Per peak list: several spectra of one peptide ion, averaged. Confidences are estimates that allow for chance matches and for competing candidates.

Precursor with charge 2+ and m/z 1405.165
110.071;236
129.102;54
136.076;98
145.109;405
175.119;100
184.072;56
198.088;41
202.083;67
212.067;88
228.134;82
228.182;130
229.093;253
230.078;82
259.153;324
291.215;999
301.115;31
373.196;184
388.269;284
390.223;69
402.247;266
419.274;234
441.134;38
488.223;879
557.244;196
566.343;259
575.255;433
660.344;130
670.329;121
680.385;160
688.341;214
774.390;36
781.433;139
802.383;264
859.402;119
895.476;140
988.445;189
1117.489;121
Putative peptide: [+144.1021]-NNDSLNGEEINNNDLNNTNFQK[+144.1021] (0.99)
Mods: an iTRAQ 4-plex tag on the N-terminus and an iTRAQ 4-plex tag on K22; Elemental formula: C109[13C]6H181N35[15N]2O45; Calculated mass: 2808.3154 Da; Cleavages seen: 15 of 21; Order not fixed by the main ion series: I10-N16
Peak identities:
145.11	intact tag
202.08	int(ND-CO)
228.13	int(LN)
229.09	int(NN)
230.08	int(ND)
259.15	b1
291.22	y1
301.12	int(NGE)
373.20	b2
402.25	y2-NH3
419.27	y2
488.22	b3
557.24	b4-H2O
566.34	y3
575.26	b4
660.34	a5
670.33	b5-H2O
680.39	y4
688.34	b5
774.39	a6
781.43	y5
802.38	b6
859.40	b7
895.48	y6
988.45	b8
1117.49	b9

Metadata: Taxon: Plasmodium falciparum. Tandem mass spectra were obtained by HCD.